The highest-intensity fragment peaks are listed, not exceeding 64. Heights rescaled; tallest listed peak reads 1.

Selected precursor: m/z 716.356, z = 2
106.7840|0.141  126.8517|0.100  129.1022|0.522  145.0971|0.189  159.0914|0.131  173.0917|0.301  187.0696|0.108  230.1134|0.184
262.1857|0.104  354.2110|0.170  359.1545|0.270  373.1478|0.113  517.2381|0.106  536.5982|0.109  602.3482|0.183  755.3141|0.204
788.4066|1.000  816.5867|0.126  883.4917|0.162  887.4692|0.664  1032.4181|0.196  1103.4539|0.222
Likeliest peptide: TAGEWVADKMAPR, 99%
PTMs: none | Formula: C62H98N18O19S | Theoretical neutral mass: 1430.6976 Da | Bonds covered: 6 of 12 | Protein: Putative NADPH-dependent F420 reductase (NVIE_027500, A0A060HVF9) | Location: 147-159 | Organism: Nitrososphaera viennensis | Measured neutral mass: 1430.697 Da
Labelled peaks: 602.35 is y5, 788.41 is y7, 887.47 is y8, 173.09 is b2, 230.11 is b3, 359.15 is b4, 145.10 is a2, 187.07 is internal GE, 373.15 is internal GEW, 159.09 is imm(W)

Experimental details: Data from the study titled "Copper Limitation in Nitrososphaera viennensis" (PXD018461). Source organism: Nitrososphaera viennensis EN76. Conditions of this sample: strain: EN76; material: cells; treatment: copper limitation (TETA chelator); time: 13 days; extract: TRIzol protein extract. Protein cleavage by trypsin. Which instrument? Q Exactive Plus. Where isotope peaks gave a fragment's charge, it was converted to its singly charged m/z.